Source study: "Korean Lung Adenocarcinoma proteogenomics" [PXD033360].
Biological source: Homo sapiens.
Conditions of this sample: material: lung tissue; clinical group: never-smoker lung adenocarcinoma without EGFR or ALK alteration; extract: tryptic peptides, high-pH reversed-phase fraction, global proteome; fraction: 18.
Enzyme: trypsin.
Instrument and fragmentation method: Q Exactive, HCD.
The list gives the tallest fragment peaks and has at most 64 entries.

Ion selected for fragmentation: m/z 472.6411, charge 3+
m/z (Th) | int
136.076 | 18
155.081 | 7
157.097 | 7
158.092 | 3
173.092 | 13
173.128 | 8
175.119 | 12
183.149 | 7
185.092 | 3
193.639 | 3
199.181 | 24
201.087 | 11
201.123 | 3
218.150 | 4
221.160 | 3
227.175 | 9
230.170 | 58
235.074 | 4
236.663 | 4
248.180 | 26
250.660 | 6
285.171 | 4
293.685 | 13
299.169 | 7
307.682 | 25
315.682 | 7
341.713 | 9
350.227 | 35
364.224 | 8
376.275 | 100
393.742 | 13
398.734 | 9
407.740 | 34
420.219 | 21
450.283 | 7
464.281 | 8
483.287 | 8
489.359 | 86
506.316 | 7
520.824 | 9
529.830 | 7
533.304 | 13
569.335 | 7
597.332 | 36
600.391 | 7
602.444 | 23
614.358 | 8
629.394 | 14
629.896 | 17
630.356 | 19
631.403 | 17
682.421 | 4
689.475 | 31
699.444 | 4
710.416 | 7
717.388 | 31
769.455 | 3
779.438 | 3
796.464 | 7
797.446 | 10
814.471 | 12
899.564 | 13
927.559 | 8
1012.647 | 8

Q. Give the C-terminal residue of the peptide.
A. K, that is, lysine.

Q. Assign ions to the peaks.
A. 173.128 int IS-28 | 193.639 b1^2 | 199.181 int IL-28 | 201.123 int IS | 227.175 int IL | 230.170 cleaved tag | 250.660 b2^2 | 299.169 b3-17^2 | 307.682 b3^2 | 364.224 b4^2 | 376.275 y1 | 398.734 b5-18^2 | 407.740 b5^2 | 464.281 b6^2 | 483.287 b2-17 | 489.359 y2 | 520.824 b7^2 | 597.332 b3-17 | 602.444 y3 | 614.358 b3 | 689.475 y4 | 710.416 b4-17 | 796.464 b5-18 | 797.446 b5-17 | 814.471 b5 | 899.564 a6 | 927.559 b6

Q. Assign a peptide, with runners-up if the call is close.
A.
  [TMT6plex]-RNNISILK[TMT6plex] - 99%

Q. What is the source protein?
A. Metastasis-associated in colon cancer protein 1 (MACC1, Q6ZN28), residues 90 to 97.

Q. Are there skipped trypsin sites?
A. 1 skipped, after R1.

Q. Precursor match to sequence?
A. We calculate m/z 472.6415, so the error is -0.8 ppm.

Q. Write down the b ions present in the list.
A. b1, b2, b3, b4, b5, b6 and b7.